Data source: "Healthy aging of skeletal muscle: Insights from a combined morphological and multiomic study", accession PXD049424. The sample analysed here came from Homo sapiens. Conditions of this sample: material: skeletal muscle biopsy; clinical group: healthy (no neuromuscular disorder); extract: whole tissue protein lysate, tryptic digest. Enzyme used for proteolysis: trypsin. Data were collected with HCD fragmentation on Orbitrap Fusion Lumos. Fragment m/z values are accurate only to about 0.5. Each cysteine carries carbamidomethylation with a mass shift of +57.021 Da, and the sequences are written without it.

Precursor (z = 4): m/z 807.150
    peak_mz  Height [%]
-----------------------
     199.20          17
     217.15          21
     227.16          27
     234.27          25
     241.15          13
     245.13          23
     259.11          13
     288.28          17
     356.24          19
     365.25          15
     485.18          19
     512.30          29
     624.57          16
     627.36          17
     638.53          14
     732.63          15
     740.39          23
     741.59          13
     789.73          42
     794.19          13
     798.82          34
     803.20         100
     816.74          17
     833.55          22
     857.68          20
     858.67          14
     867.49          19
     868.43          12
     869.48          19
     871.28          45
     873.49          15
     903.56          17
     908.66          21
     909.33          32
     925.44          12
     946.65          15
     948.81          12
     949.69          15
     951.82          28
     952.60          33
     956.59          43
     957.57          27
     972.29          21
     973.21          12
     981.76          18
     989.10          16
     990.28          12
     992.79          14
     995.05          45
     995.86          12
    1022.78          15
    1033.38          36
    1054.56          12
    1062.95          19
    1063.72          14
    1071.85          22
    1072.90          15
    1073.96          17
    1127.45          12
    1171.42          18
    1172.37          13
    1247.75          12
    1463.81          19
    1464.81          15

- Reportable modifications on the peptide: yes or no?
  No, none.

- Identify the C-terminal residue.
  K (lysine).

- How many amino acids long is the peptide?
  It contains 27 residues.

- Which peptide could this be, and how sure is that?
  {"EDEELLRPVTTTQHLSEYKSELDFMSK": 0.99}

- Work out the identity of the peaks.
  234.27 = y2+, 365.25 = y3+, 512.30 = y4+, 627.36 = y5+, 740.39 = y6+, 869.48 = y7+, 956.59 = y8+, 1247.75 = y10+, 624.57 = y10++, 1463.81 = y12+, 732.63 = y12++, 857.68 = y14++, 972.29 = y16++, 1022.78 = y17++, 1171.42 = y20++, 871.28 = y22+++, 908.66 = y23+++, 951.82 = y24+++, 245.13 = b2+, 925.44 = b16++, 1071.85 = b18++, 227.16 = b2-H2O+, 485.18 = b4-H2O+, 217.15 = a2+ or y2-NH3+, 867.49 = b7-H2O+ or b22+++, 741.59 = y6+ M+1, 957.57 = y8+ M+1, 1464.81 = y12+ M+1

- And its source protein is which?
  Titin (TTN, Q8WZ42), residues 33128 to 33154.

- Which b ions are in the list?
  b2, b16 and b18.